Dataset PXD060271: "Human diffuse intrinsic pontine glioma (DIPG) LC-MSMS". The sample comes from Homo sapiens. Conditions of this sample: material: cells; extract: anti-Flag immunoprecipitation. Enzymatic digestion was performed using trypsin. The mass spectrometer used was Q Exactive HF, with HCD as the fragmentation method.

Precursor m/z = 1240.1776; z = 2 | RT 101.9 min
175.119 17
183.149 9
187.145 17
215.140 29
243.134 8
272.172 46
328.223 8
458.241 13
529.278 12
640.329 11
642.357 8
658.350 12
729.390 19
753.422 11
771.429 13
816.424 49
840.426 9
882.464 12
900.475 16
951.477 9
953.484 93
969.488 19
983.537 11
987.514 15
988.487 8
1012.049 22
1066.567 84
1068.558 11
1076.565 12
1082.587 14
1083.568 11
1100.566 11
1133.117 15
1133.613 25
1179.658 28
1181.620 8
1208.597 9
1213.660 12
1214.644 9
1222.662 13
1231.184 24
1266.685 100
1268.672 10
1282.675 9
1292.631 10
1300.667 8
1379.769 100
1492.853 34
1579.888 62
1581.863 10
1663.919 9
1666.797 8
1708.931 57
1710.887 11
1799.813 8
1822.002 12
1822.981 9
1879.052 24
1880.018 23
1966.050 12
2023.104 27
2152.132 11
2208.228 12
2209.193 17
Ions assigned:
| m/z | ion |
|---|---|
| 175.119 | y1 |
| 272.172 | y2 |
| 458.241 | y3 |
| 529.278 | y4 |
| 642.357 | y5 |
| 729.390 | y6 |
| 816.424 | y7 |
| 953.484 | y8 |
| 1066.567 | y9 |
| 1179.658 | y10 |
| 1266.685 | y11 |
| 1379.769 | y12 |
| 1492.853 | y13 |
| 1579.888 | y14 |
| 1708.931 | y15 |
| 1822.002 | y16 |
| 1879.052 | y17 |
| 1966.050 | y18 |
| 983.537 | y18²⁺ |
| 2023.104 | y19 |
| 1012.049 | y19²⁺ |
| 2152.132 | y20 |
| 1076.565 | y20²⁺ |
| 1133.117 | y21²⁺ |
| 215.140 | b2 |
| 328.223 | b3 |
| 658.350 | b7 |
| 771.429 | b8 |
| 900.475 | b9 |
| 987.514 | b10 |
| 1213.660 | b12 |
| 1663.919 | b16 |
| 640.329 | b7-H2O |
| 753.422 | b8-H2O |
| 882.464 | b9-H2O |
| 969.488 | b10-H2O |
| 1082.587 | b11-H2O |
| 1282.675 | b13-H2O |
| 187.145 | a2 |
| 1231.184 | prec-H2O²⁺ |
| 243.134 | internal LE |
| 1133.613 | y21²⁺ isotope |
Plausible peptides:
- TLLEGSGLESIISIIHSSLAE(+57.02)PR (confidence 90%)
Chemical formula: C108H183N29O37
Precursor error: +3.1 ppm
Bond coverage: 21 of 22
From protein: Fatty acid synthase (FASN, P49327)
Protein's organism: Homo sapiens
Measured neutral mass: 2478.341 Da
Order taken from the database: T1-L2